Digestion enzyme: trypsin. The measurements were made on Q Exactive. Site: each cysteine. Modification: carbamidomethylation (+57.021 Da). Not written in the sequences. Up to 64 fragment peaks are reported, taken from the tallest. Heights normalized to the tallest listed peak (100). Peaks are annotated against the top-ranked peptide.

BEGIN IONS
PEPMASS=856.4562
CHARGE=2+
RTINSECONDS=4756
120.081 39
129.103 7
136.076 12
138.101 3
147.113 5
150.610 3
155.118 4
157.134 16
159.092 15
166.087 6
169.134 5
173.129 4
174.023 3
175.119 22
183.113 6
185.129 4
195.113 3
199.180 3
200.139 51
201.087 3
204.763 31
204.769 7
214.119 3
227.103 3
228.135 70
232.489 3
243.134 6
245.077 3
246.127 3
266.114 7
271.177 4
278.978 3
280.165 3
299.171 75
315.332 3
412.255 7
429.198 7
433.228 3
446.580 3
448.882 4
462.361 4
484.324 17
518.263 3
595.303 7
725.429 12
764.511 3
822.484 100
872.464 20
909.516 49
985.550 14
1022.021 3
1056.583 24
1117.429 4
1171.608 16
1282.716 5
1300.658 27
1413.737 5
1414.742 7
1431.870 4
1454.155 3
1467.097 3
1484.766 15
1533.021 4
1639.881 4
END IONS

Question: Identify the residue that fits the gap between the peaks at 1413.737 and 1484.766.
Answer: It works out to 71.029, which fits alanine (A) (residue mass 71.037).

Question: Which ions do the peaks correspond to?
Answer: 120.081: imm F; 157.134: int(IA-CO); 175.119: y1; 185.129: int(IA); 195.113: int(PP); 200.139: a2; 228.135: b2; 243.134: int(IE); 245.077: int(ED); 271.177: a3; 299.171: b3; 412.255: b4; 429.198: int(AIED); 484.324: y4; 725.429: y7; 822.484: y8; 909.516: y9; 1056.583: y10; 1171.608: y11; 1300.658: y12; 1413.737: y13; 1414.742: y13 M+1; 1484.766: y14

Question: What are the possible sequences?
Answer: NIAIEDFSPPGSPVIR [0.99]

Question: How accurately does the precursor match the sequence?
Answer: Compared with the calculated m/z (856.4543), the error amounts to +2.2 ppm.

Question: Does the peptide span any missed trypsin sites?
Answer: There are none.